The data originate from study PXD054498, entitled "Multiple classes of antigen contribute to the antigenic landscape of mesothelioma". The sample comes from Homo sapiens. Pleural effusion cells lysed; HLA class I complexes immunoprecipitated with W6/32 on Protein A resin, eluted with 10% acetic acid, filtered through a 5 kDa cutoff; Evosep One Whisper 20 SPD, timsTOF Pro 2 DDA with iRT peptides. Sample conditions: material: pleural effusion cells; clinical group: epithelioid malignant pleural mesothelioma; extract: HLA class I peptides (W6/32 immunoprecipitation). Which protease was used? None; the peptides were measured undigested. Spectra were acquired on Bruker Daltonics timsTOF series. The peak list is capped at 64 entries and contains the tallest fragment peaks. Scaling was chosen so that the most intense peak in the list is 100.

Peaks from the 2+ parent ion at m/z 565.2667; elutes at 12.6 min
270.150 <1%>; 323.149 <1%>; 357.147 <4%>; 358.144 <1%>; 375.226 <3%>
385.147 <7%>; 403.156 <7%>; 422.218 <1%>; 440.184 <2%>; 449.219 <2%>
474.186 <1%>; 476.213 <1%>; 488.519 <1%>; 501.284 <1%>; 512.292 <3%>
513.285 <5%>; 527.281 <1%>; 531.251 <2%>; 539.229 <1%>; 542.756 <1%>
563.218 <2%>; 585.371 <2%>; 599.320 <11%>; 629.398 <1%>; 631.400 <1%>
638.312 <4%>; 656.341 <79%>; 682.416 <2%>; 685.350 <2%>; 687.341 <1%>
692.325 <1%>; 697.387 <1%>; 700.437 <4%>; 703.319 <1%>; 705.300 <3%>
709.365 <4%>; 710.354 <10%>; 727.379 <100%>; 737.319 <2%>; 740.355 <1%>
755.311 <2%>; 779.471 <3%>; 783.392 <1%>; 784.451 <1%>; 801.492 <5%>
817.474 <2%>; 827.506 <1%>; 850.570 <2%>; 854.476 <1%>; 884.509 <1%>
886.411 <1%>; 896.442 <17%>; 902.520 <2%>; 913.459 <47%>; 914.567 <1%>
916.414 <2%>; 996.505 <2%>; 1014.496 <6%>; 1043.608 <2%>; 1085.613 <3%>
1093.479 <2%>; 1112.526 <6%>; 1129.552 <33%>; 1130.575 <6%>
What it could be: {"DTWAGSHSLR": "very strong, 99%"}
Chemical formula: C48H72N16O16 | Calculated monoisotopic mass: 1128.5312 Da | Share of listed intensity explained: 71% | From protein: HLA class I histocompatibility antigen, alpha chain F (HLA-F, P30511) | Residues: 18-27 | Protein's organism: Homo sapiens | Neutral mass: 1128.519 Da | Residues the ladder does not order: S8-R10
Peak labels:
270.150 <1%> [n/a]; 323.149 <1%> [n/a]; 357.147 <4%> [n/a]; 358.144 <1%> [n/a]; 375.226 <3%> [y3]
385.147 <7%> [b3-H2O]; 403.156 <7%> [b3]; 422.218 <1%> [n/a]; 440.184 <2%> [n/a]; 449.219 <2%> [n/a]
474.186 <1%> [b4]; 476.213 <1%> [n/a]; 488.519 <1%> [n/a]; 501.284 <1%> [n/a]; 512.292 <3%> [y4]
513.285 <5%> [n/a]; 527.281 <1%> [n/a]; 531.251 <2%> [n/a]; 539.229 <1%> [n/a]; 542.756 <1%> [n/a]
563.218 <2%> [n/a]; 585.371 <2%> [n/a]; 599.320 <11%> [y5]; 629.398 <1%> [n/a]; 631.400 <1%> [n/a]
638.312 <4%> [y6-H2O]; 656.341 <79%> [y6]; 682.416 <2%> [n/a]; 685.350 <2%> [n/a]; 687.341 <1%> [n/a]
692.325 <1%> [n/a]; 697.387 <1%> [n/a]; 700.437 <4%> [n/a]; 703.319 <1%> [n/a]; 705.300 <3%> [n/a]
709.365 <4%> [y7-H2O]; 710.354 <10%> [y7-NH3]; 727.379 <100%> [y7]; 737.319 <2%> [n/a]; 740.355 <1%> [n/a]
755.311 <2%> [b7]; 779.471 <3%> [n/a]; 783.392 <1%> [n/a]; 784.451 <1%> [n/a]; 801.492 <5%> [n/a]
817.474 <2%> [n/a]; 827.506 <1%> [n/a]; 850.570 <2%> [n/a]; 854.476 <1%> [n/a]; 884.509 <1%> [n/a]
886.411 <1%> [n/a]; 896.442 <17%> [y8-NH3]; 902.520 <2%> [n/a]; 913.459 <47%> [y8]; 914.567 <1%> [n/a]
916.414 <2%> [n/a]; 996.505 <2%> [y9-H2O]; 1014.496 <6%> [y9]; 1043.608 <2%> [n/a]; 1085.613 <3%> [n/a]
1093.479 <2%> [n/a]; 1112.526 <6%> [n/a]; 1129.552 <33%> [n/a]; 1130.575 <6%> [n/a]